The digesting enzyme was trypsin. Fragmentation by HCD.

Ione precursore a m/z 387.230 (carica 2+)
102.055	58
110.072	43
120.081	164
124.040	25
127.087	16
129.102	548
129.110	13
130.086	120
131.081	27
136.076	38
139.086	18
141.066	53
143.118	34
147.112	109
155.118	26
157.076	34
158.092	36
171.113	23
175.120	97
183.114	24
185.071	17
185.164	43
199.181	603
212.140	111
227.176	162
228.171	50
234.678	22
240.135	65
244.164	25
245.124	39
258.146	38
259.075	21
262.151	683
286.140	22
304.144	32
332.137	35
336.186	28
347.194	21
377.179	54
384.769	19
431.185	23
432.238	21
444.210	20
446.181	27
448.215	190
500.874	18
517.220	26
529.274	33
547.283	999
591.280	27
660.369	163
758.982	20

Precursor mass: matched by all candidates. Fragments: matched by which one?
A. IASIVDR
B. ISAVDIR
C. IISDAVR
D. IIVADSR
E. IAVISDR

Best fit: D

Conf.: 99%
Fragment ions:
int. VA-CO	143.118
y_1-NH3+	158.092
int. VA	171.113
y_1+	175.120
a_2+	199.181
b_2+	227.176
y_2-NH3+	245.124
y_2+	262.151
int. VAD	286.140
y_3+	377.179
y_4-NH3+	431.185
y_4+	448.215
y_5-H2O+	529.274
y_5+	547.283
y_6+	660.369